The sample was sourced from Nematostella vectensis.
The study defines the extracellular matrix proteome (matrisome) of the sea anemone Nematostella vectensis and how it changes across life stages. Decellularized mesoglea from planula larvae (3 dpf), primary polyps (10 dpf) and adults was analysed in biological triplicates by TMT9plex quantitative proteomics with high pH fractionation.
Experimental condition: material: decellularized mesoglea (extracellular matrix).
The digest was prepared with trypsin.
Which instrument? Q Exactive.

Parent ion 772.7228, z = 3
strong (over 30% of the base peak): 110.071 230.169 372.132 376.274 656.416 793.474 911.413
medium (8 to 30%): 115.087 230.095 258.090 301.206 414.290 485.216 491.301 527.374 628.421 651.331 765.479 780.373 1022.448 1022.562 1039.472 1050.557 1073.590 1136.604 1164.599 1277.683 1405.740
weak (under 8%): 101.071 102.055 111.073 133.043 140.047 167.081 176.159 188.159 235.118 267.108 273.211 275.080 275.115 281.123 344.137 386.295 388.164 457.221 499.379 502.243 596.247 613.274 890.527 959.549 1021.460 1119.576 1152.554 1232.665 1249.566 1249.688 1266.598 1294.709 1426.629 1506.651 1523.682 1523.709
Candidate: (tmt)-ALIEHPC(cam)NLQMEC(cam)DK(tmt) - 0.99
Mods: a TMT 6/10/11-plex tag on the N-terminus, carbamidomethylation on C7, carbamidomethylation on C13 and a TMT 6/10/11-plex tag on K15
Monoisotopic mass: 2315.1478 Da
Share of listed intensity explained: 90%
Backbone bonds with an ion: 14 of 14
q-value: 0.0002
Order not fixed by the main ion series: none
Peak annotations: immonium Q (101.071) | immonium E (102.055) | immonium H (110.071) | immonium H isotope (111.073) | immonium C(cam) (133.043) | int. PC(cam)-CO (230.095) | cleaved tag (230.169) | int. HP (235.118) | int. PC(cam) (258.090) | int. EH (267.108) | a1 (273.211) | int. C(cam)N (275.080) | b1 (301.206) | int. PC(cam)N (372.132) | y1 (376.274) | a2 (386.295) | int. C(cam)NL (388.164) | b2 (414.290) | int. PC(cam)NL (485.216) | y2 (491.301) | a3 (499.379) | b3 (527.374) | int. PC(cam)NLQ (613.274) | a4 (628.421) | y3 (651.331) | b4 (656.416) | a5 (765.479) | y4 (780.373) | b5 (793.474) | b6 (890.527) | y5 (911.413) | y6-H2O (1021.460) | y6-NH3 (1022.448) | a7 (1022.562) | y6 (1039.472) | b7 (1050.557) | a8 (1136.604) | y7 (1152.554) | b8 (1164.599) | y8-NH3 (1249.566) | a9 (1249.688) | y8 (1266.598) | b9 (1277.683) | b10 (1405.740) | y9 (1426.629) | y10-NH3 (1506.651) | y10 (1523.682)